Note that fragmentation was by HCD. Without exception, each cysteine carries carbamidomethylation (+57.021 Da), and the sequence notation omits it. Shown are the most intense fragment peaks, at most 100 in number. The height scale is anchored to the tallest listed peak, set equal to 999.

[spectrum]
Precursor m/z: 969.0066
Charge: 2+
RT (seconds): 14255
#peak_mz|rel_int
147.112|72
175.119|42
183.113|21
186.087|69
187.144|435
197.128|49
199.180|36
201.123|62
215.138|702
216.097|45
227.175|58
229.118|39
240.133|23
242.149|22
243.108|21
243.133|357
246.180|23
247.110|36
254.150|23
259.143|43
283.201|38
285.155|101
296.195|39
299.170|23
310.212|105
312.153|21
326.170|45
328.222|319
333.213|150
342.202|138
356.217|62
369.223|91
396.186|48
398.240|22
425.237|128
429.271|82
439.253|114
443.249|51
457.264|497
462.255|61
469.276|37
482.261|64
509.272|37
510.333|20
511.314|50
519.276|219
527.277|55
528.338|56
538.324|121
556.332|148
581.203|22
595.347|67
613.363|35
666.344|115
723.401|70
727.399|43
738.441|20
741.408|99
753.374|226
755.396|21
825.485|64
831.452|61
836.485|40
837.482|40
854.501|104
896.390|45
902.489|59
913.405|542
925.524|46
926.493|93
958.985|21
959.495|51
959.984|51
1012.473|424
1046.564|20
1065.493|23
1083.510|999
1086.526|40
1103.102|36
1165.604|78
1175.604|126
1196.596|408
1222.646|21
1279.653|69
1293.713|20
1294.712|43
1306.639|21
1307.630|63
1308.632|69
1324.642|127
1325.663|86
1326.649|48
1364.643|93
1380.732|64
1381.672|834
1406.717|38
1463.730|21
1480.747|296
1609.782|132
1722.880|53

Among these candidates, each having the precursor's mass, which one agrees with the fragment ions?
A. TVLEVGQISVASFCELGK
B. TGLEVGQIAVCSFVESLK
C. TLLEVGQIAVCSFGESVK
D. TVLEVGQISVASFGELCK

C, sequence TLLEVGQIAVCSFGESVK. The matched b and y ions number 5 for A, 2 for B, 23 for C and 5 for D.

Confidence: 0.99
Interpreted peaks:
y1+ 147.112
y2+ 246.180
y3+ 333.213
y4+ 462.255
y5+ 519.276
y6+ 666.344
y7+ 753.374
y8+ 913.405
y9+ 1012.473
y10+ 1083.510
y11+ 1196.596
y12+ 1324.642
y13+ 1381.672
y14+ 1480.747
y15+ 1609.782
y16+ 1722.880
b2+ 215.138
b3+ 328.222
b4+ 457.264
b5+ 556.332
b7+ 741.408
b8+ 854.501
b9+ 925.524
y10-H2O+ 1065.493
y12-H2O+ 1306.639
y12-NH3+ 1307.630
y13-NH3+ 1364.643
b2-H2O+ 197.128
b3-H2O+ 310.212
b4-H2O+ 439.253
b5-H2O+ 538.324
b6-H2O+ 595.347
b7-H2O+ 723.401
b8-H2O+ 836.485
a2+ 187.144
a4+ 429.271
a5+ 528.338
GQ internal 186.087
LL-CO internal 199.180
EV-CO internal 201.123
LL internal 227.175
EV internal 229.118
QI internal 242.149
LE internal 243.133
VGQ internal 285.155
GQI internal 299.170
LEV internal 342.202
LLE internal 356.217
VGQI internal 398.240
b8-H2O+ isotope 837.482
y12-NH3+ isotope 1308.632